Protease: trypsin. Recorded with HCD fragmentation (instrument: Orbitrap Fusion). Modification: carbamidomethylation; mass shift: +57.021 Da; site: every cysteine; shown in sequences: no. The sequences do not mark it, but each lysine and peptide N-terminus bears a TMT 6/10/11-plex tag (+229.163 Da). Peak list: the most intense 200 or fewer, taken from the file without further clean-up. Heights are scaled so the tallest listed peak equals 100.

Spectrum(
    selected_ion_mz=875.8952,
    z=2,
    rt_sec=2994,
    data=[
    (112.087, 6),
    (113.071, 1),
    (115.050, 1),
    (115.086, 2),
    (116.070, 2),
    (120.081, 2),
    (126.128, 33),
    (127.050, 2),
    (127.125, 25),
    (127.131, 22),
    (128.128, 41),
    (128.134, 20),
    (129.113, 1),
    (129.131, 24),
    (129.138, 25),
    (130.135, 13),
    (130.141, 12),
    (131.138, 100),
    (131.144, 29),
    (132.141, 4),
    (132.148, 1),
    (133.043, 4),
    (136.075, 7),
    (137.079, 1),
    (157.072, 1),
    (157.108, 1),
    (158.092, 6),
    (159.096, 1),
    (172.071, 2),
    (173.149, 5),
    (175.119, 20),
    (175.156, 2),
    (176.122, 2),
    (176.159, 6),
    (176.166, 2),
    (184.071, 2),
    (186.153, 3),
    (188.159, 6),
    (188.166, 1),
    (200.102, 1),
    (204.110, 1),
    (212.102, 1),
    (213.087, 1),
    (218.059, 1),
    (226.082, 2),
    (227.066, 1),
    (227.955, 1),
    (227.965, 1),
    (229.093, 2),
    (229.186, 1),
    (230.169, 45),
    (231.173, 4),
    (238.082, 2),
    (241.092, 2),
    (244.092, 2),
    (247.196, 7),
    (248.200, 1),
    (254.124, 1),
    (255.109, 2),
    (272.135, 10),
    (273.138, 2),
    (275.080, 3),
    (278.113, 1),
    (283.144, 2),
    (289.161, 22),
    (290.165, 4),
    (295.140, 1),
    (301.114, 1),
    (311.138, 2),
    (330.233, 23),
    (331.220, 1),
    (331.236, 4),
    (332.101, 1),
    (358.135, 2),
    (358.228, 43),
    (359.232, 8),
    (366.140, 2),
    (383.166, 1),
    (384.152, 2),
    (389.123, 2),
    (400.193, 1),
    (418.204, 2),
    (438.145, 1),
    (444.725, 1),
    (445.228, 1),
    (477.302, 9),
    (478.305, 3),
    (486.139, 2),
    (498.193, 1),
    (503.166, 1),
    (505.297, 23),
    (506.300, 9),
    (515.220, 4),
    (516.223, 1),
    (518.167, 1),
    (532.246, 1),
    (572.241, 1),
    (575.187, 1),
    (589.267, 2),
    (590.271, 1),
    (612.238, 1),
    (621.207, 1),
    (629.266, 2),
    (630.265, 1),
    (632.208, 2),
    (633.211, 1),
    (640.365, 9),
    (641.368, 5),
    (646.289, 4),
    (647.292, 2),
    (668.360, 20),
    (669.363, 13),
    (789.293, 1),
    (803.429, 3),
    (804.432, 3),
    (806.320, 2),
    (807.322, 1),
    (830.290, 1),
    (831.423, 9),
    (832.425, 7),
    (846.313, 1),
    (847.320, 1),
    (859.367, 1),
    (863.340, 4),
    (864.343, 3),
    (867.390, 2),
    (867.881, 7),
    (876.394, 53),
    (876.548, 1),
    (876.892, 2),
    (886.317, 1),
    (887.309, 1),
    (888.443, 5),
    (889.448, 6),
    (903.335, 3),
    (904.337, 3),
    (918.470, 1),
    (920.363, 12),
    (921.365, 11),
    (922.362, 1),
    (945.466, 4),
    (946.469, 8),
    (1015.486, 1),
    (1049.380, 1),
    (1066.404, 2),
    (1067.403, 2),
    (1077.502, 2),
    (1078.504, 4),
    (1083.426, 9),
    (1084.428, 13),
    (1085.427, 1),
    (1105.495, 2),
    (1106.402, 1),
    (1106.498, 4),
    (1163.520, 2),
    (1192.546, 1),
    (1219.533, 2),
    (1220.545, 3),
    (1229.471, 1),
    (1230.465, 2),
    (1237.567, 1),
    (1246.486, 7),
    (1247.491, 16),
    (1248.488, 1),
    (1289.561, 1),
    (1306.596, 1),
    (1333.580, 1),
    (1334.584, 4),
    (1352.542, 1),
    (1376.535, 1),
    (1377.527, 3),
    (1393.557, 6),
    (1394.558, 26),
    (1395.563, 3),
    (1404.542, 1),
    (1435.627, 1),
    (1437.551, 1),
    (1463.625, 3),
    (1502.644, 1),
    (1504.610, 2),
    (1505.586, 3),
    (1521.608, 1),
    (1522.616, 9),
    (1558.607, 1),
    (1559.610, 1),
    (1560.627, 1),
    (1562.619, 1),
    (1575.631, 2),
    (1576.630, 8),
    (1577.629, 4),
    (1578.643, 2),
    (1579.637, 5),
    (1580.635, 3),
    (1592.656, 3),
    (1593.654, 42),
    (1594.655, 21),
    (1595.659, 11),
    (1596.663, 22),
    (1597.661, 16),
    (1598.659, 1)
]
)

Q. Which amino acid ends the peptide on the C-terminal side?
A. It is arginine (R).

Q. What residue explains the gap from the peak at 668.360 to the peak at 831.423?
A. Gap: 163.063 | Match: tyrosine (Y) | Residue mass: 163.063

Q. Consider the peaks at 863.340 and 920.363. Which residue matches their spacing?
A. Difference 57.023, in line with glycine (G) (residue mass 57.021).

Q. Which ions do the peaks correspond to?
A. 175.12 -> y1 +R | 289.16 -> y2 +N | 418.20 -> y3 +E | 532.25 -> y4 +N | 589.27 -> y5 +G | 646.29 -> y6 +G | 806.32 -> y7 +C | 863.34 -> y8 +G | 920.36 -> y9 +G | 1083.43 -> y10 +Y | 1246.49 -> y11 +Y | 1393.56 -> y12 +F | 358.23 -> b1 +Q | 505.30 -> b2 +F | 668.36 -> b3 +Y | 831.42 -> b4 +Y | 888.44 -> b5 +G | 945.47 -> b6 +G | 1105.50 -> b7 +C | 1219.53 -> b9 +GG | 1333.58 -> b10 +N | 157.11 -> y1-H2O | 158.09 -> y1-NH3 | 272.14 -> y2-NH3 | 400.19 -> y3-H2O | 515.22 -> y4-NH3 | 572.24 -> y5-NH3 | 629.27 -> y6-NH3 | 789.29 -> y7-NH3 | 846.31 -> y8-NH3 | 903.34 -> y9-NH3 | 1066.40 -> y10-NH3 | 1229.47 -> y11-NH3 | 1376.54 -> y12-NH3 | 330.23 -> a1 | 477.30 -> a2 | 640.37 -> a3 | 803.43 -> a4 | 1077.50 -> a7 | 115.05 -> int(GG) | 172.07 -> int(GN) | 218.06 -> int(GC) | 226.08 -> int(NE-H2O) | 229.09 -> int(GGN) | 244.09 -> int(NE) | 275.08 -> int(GGC) | 278.11 -> int(YGG) | 283.14 -> int(FY-CO) | 301.11 -> int(GNE) | 311.14 -> int(FY) | 332.10 -> int(GGCG) | 358.14 -> int(NEN) | 384.15 -> int(YYG) | 389.12 -> int(CGGN) | 438.15 -> int(YGGC) | 112.09 -> immonium R-NH3 | 120.08 -> immonium F | 129.11 -> immonium R | 133.04 -> immonium C(cam) | 136.08 -> immonium Y | 230.17 -> cleaved tag | 126.13 -> reporter ion | 127.13 -> reporter ion | 127.13 -> reporter ion | 128.13 -> reporter ion | 128.13 -> reporter ion | 129.13 -> reporter ion | 129.14 -> reporter ion | 130.14 -> reporter ion | 130.14 -> reporter ion | 131.14 -> reporter ion | 131.14 -> reporter ion | 132.14 -> reporter ion+i | 132.15 -> reporter ion+i | 137.08 -> immonium Y+i | 159.10 -> y1-NH3+i | 176.12 -> y1+i | 231.17 -> cleaved tag+i | 273.14 -> y2-NH3+i | 290.17 -> y2+i | 331.24 -> a1+i | 359.23 -> b1+i | 478.31 -> a2+i | 506.30 -> b2+i | 516.22 -> y4-NH3+i | 590.27 -> y5+i | 630.27 -> y6-NH3+i | 641.37 -> a3+i | 647.29 -> y6+i | 669.36 -> b3+i | 804.43 -> a4+i | 807.32 -> y7+i | 832.43 -> b4+i | 864.34 -> y8+i | 889.45 -> b5+i | 904.34 -> y9-NH3+i | 921.37 -> y9+i | 922.36 -> y9+2i | 1067.40 -> y10-NH3+i

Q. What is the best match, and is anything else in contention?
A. QFYYGGCGGNENR
P(correct): 0.99
Other possibilities: none in contention